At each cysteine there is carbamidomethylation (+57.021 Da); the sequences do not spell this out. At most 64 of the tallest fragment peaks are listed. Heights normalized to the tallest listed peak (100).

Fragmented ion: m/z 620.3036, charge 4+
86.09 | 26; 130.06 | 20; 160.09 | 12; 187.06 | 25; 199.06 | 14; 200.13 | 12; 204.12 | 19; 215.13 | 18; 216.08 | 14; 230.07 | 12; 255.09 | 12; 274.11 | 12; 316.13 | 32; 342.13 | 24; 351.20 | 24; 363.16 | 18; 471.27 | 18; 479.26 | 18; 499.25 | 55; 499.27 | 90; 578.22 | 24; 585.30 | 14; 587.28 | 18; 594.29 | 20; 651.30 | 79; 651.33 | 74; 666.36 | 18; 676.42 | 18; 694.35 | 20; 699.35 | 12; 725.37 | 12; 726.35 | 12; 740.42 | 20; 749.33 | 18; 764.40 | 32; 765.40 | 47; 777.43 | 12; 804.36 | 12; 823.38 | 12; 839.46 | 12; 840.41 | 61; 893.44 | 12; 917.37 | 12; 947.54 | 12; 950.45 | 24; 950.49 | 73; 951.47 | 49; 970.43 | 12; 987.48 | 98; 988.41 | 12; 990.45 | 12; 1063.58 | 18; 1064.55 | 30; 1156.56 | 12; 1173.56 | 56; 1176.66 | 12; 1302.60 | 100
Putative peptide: RDLNPEDFWEIIGELGDGAFGK (90%)
Modified residues: none; Elemental formula: C112H164N28O36; Calculated monoisotopic mass: 2477.1863 Da; Intensity explained: 34%; Cleavages seen: 11 of 21; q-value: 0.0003; Taxon: Homo sapiens; Measured neutral mass: 2477.185 Da; Residues whose order the peaks leave open: R1-N4, P5-E6, D7-F8, L15-G16, G18-A19, F20-K22
Ions assigned: 351.20 is y3, 479.26 is y5, 499.27 is b4, 587.28 is b9^2, 594.29 is y6, 699.35 is b11-H2O^2, 725.37 is b6, 764.40 is y8, 823.38 is b7-NH3, 893.44 is y9, 950.45 is y10, 970.43 is b8-NH3, 987.48 is b8, 1173.56 is b9, 1302.60 is b10

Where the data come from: Origin (species): Homo sapiens. Conditions of this sample: strain: 414C2 induced pluripotent stem cell line; material: cells. Digestion: trypsin. Data were collected on TripleTOF 5600.